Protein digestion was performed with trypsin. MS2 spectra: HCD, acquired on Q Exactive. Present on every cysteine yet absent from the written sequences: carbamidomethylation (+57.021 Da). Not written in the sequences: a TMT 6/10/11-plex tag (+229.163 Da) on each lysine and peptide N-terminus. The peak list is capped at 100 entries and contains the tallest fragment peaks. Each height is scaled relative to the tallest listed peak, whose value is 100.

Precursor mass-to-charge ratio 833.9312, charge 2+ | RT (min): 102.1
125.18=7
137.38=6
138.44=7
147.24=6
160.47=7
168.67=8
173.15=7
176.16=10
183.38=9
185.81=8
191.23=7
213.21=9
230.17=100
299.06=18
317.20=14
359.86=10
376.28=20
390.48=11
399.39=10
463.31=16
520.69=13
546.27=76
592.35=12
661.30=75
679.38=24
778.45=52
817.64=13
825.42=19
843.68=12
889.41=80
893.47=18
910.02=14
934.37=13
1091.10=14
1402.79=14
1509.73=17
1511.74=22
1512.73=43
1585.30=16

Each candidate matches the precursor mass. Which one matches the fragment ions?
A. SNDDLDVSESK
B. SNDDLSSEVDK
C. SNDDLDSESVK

A, that is, SNDDLDVSESK.

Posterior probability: 99%
Assigned peaks:
* 230.17 = intact tag
* 317.20 = b1
* 376.28 = y1
* 463.31 = y2
* 546.27 = b3
* 592.35 = y3
* 661.30 = b4
* 679.38 = y4
* 778.45 = y5
* 825.42 = prec-NH3(2+)
* 889.41 = b6
* 893.47 = y6